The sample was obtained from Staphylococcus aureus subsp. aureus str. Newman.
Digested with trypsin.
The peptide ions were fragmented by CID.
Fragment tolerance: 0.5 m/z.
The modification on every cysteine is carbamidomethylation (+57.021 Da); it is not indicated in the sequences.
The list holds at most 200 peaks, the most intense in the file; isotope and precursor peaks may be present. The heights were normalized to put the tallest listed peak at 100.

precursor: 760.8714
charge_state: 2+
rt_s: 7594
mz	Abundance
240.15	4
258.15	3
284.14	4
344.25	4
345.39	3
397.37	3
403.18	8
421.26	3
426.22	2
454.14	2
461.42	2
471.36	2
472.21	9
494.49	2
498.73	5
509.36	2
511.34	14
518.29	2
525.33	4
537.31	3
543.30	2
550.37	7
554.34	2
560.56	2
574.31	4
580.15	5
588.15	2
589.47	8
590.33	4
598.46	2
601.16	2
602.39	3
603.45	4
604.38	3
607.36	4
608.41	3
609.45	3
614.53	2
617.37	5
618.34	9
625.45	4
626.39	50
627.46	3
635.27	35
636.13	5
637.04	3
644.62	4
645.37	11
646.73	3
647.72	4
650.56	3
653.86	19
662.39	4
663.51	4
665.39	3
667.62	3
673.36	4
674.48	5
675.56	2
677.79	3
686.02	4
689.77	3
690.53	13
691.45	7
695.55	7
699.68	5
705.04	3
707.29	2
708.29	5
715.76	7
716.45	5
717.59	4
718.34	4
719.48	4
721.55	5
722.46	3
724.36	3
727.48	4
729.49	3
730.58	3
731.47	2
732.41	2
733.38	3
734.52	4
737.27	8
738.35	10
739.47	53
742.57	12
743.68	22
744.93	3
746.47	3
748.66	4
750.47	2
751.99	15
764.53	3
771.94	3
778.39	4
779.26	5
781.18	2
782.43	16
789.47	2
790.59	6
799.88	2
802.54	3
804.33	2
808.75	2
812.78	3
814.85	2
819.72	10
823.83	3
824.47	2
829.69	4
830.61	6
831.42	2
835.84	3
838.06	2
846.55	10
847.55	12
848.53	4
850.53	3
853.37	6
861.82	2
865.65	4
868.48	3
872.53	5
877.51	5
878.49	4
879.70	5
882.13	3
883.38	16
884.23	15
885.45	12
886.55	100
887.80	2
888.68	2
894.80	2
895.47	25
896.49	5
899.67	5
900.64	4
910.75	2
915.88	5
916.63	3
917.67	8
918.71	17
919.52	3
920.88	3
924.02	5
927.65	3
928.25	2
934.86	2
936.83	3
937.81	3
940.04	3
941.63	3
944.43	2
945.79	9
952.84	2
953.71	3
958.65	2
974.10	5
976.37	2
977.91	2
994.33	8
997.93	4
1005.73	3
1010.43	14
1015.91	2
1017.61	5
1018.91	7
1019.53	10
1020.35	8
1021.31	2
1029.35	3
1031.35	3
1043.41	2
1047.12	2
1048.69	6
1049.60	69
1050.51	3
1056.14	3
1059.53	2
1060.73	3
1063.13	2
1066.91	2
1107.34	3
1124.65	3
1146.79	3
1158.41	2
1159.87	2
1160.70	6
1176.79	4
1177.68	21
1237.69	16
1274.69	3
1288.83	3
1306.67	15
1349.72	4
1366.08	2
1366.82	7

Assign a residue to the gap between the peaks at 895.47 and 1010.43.
Difference 114.96, in line with aspartate (D) (residue mass 115.03).

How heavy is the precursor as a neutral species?
1519.728 Da, which is the difference m/z − 1.00728 multiplied by 2.

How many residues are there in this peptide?
It contains 12 residues.

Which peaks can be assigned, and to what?
284.14 = y2 +EK[Label:13C(6)15N(2)] | 397.37 = y3 +I | 511.34 = y4 +N | 626.39 = y5 +D | 739.47 = y6 +L | 886.55 = y7 +F | 1049.60 = y8 +Y | 1177.68 = y9 +Q | 1306.67 = y10 +E | 653.86 = y10^2+ | 344.25 = b3 +DVE | 472.21 = b4 +Q | 635.27 = b5 +Y | 782.43 = b6 +F | 895.47 = b7 +L | 1010.43 = b8 +D | 1237.69 = b10 +NI | 868.48 = y7-18 | 618.34 = b5-17 | 877.51 = b7-18 | 607.36 = a5 | 751.99 = precursor-18^2+ | 627.46 = y5 13C | 636.13 = b5 13C | 896.49 = b7 13C | 1050.51 = y8 13C

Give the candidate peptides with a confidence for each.
DVEQYFLDNIEK[Label:13C(6)15N(2)]
Estimated confidence: 0.99

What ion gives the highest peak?
The m/z 886.55 peak is y7, meaning the last 7 residues (FLDNIEK), charge 1+.